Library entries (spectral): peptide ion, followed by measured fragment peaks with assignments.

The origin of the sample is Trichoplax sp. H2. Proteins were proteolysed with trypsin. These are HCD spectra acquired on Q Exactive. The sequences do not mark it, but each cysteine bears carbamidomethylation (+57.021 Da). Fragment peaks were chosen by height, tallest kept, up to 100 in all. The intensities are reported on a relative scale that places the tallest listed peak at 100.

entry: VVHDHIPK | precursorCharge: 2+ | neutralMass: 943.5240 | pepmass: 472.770
• 70.066 ... 15 <immonium P>
• 72.081 ... 23 <immonium V>
• 74.061 ... 55
• 77.019 ... 1
• 80.948 ... 1
• 84.045 ... 3
• 84.077 ... 1
• 84.081 ... 64 <immonium K-NH3>
• 86.097 ... 12 <immonium L/I>
• 96.755 ... 4
• 100.076 ... 6
• 101.108 ... 2 <immonium K>
• 102.055 ... 2
• 110.071 ... 11 <immonium H>
• 110.097 ... 3
• 111.651 ... 1
• 127.087 ... 8
• 129.066 ... 1
• 129.102 ... 100 <y1-H2O>
• 130.032 ... 2
• 130.086 ... 24 <y1-NH3>
• 131.081 ... 2
• 136.076 ... 48
• 138.091 ... 2
• 146.060 ... 2
• 147.113 ... 39 <y1>
• 147.841 ... 1
• 148.043 ... 1
• 155.118 ... 24
• 157.097 ... 3
• 159.077 ... 3
• 159.142 ... 1
• 171.149 ... 15 <a2>
• 173.130 ... 2
• 183.113 ... 2
• 195.087 ... 1
• 199.144 ... 2 <b2>
• 207.113 ... 15
• 216.134 ... 3
• 219.116 ... 45
• 221.112 ... 2
• 226.154 ... 9 <y2-H2O>
• 229.813 ... 1
• 235.107 ... 7
• 235.143 ... 2
• 244.165 ... 29 <y2>
• 247.111 ... 8
• 253.092 ... 5
• 257.197 ... 1
• 273.122 ... 9
• 275.208 ... 5
• 318.182 ... 2
• 336.204 ... 2 <b3>
• 344.159 ... 2
• 345.223 ... 2
• 346.176 ... 2
• 357.250 ... 2 <y3>
• 373.701 ... 11 <y6++>
• 388.541 ... 1
• 394.169 ... 1
• 403.075 ... 1
• 408.219 ... 1
• 423.235 ... 6 <y7++>
• 426.568 ... 3
• 429.260 ... 2
• 431.189 ... 1
• 444.916 ... 7
• 445.247 ... 2
• 445.578 ... 2
• 450.588 ... 1
• 450.921 ... 20
• 451.255 ... 11
• 463.766 ... 2 <p-H2O++>
• 467.272 ... 2
• 467.772 ... 9
• 475.241 ... 3
• 494.298 ... 3
• 502.332 ... 3
• 502.789 ... 6
• 503.234 ... 7 <internal HDHI>
• 503.291 ... 6
• 555.245 ... 2
• 560.292 ... 3 <a5>
• 575.293 ... 1
• 584.322 ... 2
• 584.821 ... 7
• 588.287 ... 6 <b5>
• 631.376 ... 2
• 639.348 ... 8
• 673.376 ... 2
Est. probability: 98%

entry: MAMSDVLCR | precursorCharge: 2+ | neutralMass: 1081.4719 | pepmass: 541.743
• 84.045 ... 8
• 84.081 ... 7
• 86.097 ... 100 <immonium L/I>
• 86.101 ... 2
• 96.758 ... 5
• 101.071 ... 5
• 102.055 ... 3
• 104.047 ... 2
• 104.053 ... 37 <immonium M>
• 110.071 ... 11
• 115.050 ... 2
• 116.070 ... 1
• 120.081 ... 30
• 127.086 ... 4
• 129.102 ... 11
• 129.110 ... 1
• 130.068 ... 8
• 130.085 ... 2
• 131.082 ... 1
• 133.043 ... 1 <immonium C(cam)>
• 136.076 ... 13
• 143.117 ... 3
• 147.112 ... 6
• 155.117 ... 7
• 157.060 ... 2
• 157.133 ... 33
• 158.093 ... 2 <y1-NH3>
• 159.091 ... 13
• 161.092 ... 2
• 166.052 ... 2
• 169.097 ... 6
• 170.061 ... 1
• 173.090 ... 1
• 173.128 ... 11
• 175.074 ... 2
• 175.090 ... 31 <a2>
• 175.119 ... 16 <y1>
• 183.112 ... 2
• 185.129 ... 9
• 185.164 ... 6
• 187.107 ... 3
• 187.143 ... 2
• 189.087 ... 2
• 197.128 ... 6
• 199.180 ... 5
• 201.085 ... 1
• 201.123 ... 23
• 203.066 ... 2
• 203.084 ... 22 <b2>
• 213.159 ... 2
• 215.139 ... 16
• 219.116 ... 16
• 225.123 ... 2
• 229.118 ... 6
• 233.163 ... 2
• 235.108 ... 7
• 243.133 ... 16
• 246.182 ... 2
• 249.123 ... 2
• 259.090 ... 1
• 263.102 ... 2
• 277.118 ... 2
• 282.179 ... 8
• 282.638 ... 8
• 296.636 ... 5
• 300.190 ... 2
• 304.132 ... 1
• 311.196 ... 1
• 312.153 ... 6
• 330.165 ... 16
• 332.154 ... 2
• 335.148 ... 2 <y2>
• 342.202 ... 2
• 350.212 ... 1
• 385.173 ... 1
• 393.214 ... 9
• 411.222 ... 9
• 419.235 ... 2
• 425.236 ... 2
• 429.231 ... 5
• 443.248 ... 3
• 448.230 ... 6 <y3>
• 485.248 ... 5
• 547.299 ... 7 <y4>
• 561.128 ... 6
• 600.278 ... 5
• 605.298 ... 6
• 662.329 ... 7 <y5>
• 662.809 ... 2
• 674.384 ... 4
• 719.354 ... 2
• 749.360 ... 18 <y6>
• 779.398 ... 2
• 780.415 ... 1
• 786.360 ... 2
• 803.426 ... 2
• 835.492 ... 4
• 880.408 ... 11 <y7>
• 933.464 ... 2
• 951.439 ... 2 <y8>
Est. probability: 99%

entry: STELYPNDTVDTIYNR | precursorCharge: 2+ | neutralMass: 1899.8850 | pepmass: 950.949
• 136.075 ... 10 <immonium Y>
• 143.081 ... 3
• 145.281 ... 2
• 145.294 ... 6
• 145.405 ... 4
• 161.092 ... 3 <a2>
• 171.076 ... 15 <b2-H2O>
• 175.119 ... 3 <y1>
• 189.087 ... 11 <b2>
• 197.128 ... 2 <internal TI-H2O>
• 212.103 ... 3 <internal PN>
• 213.087 ... 1 <internal TE-H2O>
• 215.138 ... 3 <internal TI>
• 225.123 ... 1 <internal EL-H2O>
• 231.097 ... 4 <internal TE>
• 243.133 ... 9 <internal EL>
• 249.160 ... 3 <internal LY-CO>
• 251.102 ... 1
• 272.127 ... 1
• 277.154 ... 2 <internal LY>
• 282.108 ... 1
• 289.161 ... 4 <y2>
• 300.118 ... 35 <b3-H2O>
• 302.114 ... 2
• 307.128 ... 2
• 316.128 ... 1
• 318.129 ... 41 <b3>
• 326.170 ... 1 <internal TEL-H2O>
• 327.129 ... 4 <internal PND>
• 334.139 ... 2
• 344.182 ... 5 <internal TEL>
• 364.186 ... 1
• 369.176 ... 1
• 385.209 ... 1
• 386.191 ... 2
• 387.187 ... 3
• 395.191 ... 2
• 403.218 ... 7 <a4>
• 406.196 ... 2 <internal ELY>
• 410.166 ... 1
• 413.203 ... 12 <b4-H2O>
• 418.160 ... 2
• 428.175 ... 2 <internal PNDT>
• 431.213 ... 28 <b4>
• 436.170 ... 5
• 445.171 ... 2
• 447.224 ... 1
• 452.225 ... 10 <y3>
• 453.236 ... 2
• 463.180 ... 3
• 481.191 ... 4
• 490.193 ... 1 <internal YPND>
• 491.208 ... 1
• 509.235 ... 1
• 527.242 ... 1 <internal PNDTV>
• 530.263 ... 1
• 531.249 ... 2
• 548.272 ... 2
• 549.254 ... 6
• 558.254 ... 5
• 565.308 ... 3 <y4>
• 566.281 ... 6 <a5>
• 576.266 ... 5 <b5-H2O>
• 594.277 ... 5 <b5>
• 642.270 ... 2 <internal PNDTVD>
• 645.308 ... 2 <y11-H2O++>
• 654.314 ... 13 <y11++>
• 666.355 ... 16 <y5>
• 706.097 ... 1
• 727.339 ... 1 <y12-NH3++>
• 735.844 ... 5 <y12++>
• 736.347 ... 5 <y12++ 13C>
• 781.382 ... 8 <y6>
• 880.452 ... 4 <y7>
• 981.497 ... 9 <y8>
• 1096.524 ... 4 <y9>
• 1210.569 ... 5 <y10>
• 1263.607 ... 1
• 1289.608 ... 3 <y11-H2O>
• 1290.600 ... 6 <y11-NH3>
• 1307.620 ... 100 <y11>
• 1453.666 ... 1 <y12-NH3>
• 1470.683 ... 11 <y12>
• 1583.782 ... 1
Est. probability: 99%

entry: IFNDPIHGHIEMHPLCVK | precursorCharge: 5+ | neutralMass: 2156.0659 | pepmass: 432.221
• 151.456 ... 3
• 157.132 ... 5
• 158.091 ... 3
• 166.060 ... 7
• 167.044 ... 4
• 173.127 ... 3
• 175.117 ... 8
• 183.148 ... 44 <internal PI-CO>
• 184.071 ... 8
• 195.087 ... 24 <internal HG>
• 196.060 ... 6
• 202.081 ... 15 <internal ND-CO>
• 211.143 ... 13 <internal PI>
• 212.384 ... 3
• 213.085 ... 6 <internal DP>
• 215.138 ... 4 <internal IE-CO>
• 217.097 ... 33
• 230.076 ... 24 <internal ND>
• 232.109 ... 8 <internal CV-CO>
• 233.163 ... 46 <a2>
• 234.123 ... 8 <internal FN-CO>
• 241.081 ... 4
• 241.110 ... 8 <internal MH-CO>
• 243.132 ... 4 <internal IE>
• 245.090 ... 8
• 246.179 ... 8 <y2>
• 251.148 ... 6 <internal IH>
• 259.091 ... 4
• 260.104 ... 4 <internal CV>
• 260.196 ... 5
• 261.970 ... 4
• 262.117 ... 18 <internal FN>
• 269.104 ... 8 <internal MH>
• 280.164 ... 5
• 282.180 ... 4
• 308.168 ... 5 <internal IHG>
• 308.676 ... 69 <y5++>
• 327.130 ... 6 <internal NDP>
• 336.164 ... 5
• 348.201 ... 5 <internal PIH>
• 371.171 ... 26 <internal PLC>
• 373.281 ... 5
• 377.145 ... 6 <internal FND>
• 377.205 ... 18 <y6++>
• 379.231 ... 6
• 392.705 ... 4
• 406.208 ... 30 <y3>
• 407.217 ... 5
• 416.030 ... 4
• 417.716 ... 21
• 417.967 ... 8
• 421.689 ... 6
• 422.187 ... 7
• 429.230 ... 3
• 437.964 ... 5
• 442.724 ... 13 <y7++>
• 445.226 ... 6 <internal IHGH>
• 455.721 ... 5
• 461.513 ... 4
• 470.243 ... 6 <internal PLCV>
• 481.767 ... 4
• 486.573 ... 47 <y12+++>
• 490.228 ... 7 <b4>
• 492.235 ... 4
• 498.240 ... 5 <y8-H2O++>
• 507.241 ... 4 <y8++>
• 512.757 ... 5
• 513.256 ... 6
• 519.293 ... 25 <y4>
• 524.267 ... 5 <y13+++>
• 524.599 ... 14
• 527.595 ... 7
• 528.264 ... 4
• 550.612 ... 4
• 556.618 ... 49 <y14+++>
• 557.281 ... 25
• 563.786 ... 7 <y9++>
• 574.272 ... 4
• 584.775 ... 4
• 595.294 ... 13
• 616.346 ... 100 <y5>
• 617.434 ... 4
• 618.340 ... 4
• 627.299 ... 8
• 632.317 ... 16 <y10++>
• 632.976 ... 5 <y16+++>
• 660.825 ... 22 <y11++>
• 705.309 ... 14
• 729.357 ... 41 <y12++>
• 735.387 ... 4
• 753.399 ... 5 <y6>
• 784.391 ... 5
• 790.880 ... 6
• 834.425 ... 5 <y14++>
• 842.353 ... 4
• 915.447 ... 8
• 1013.479 ... 15 <y8>
Est. probability: 99%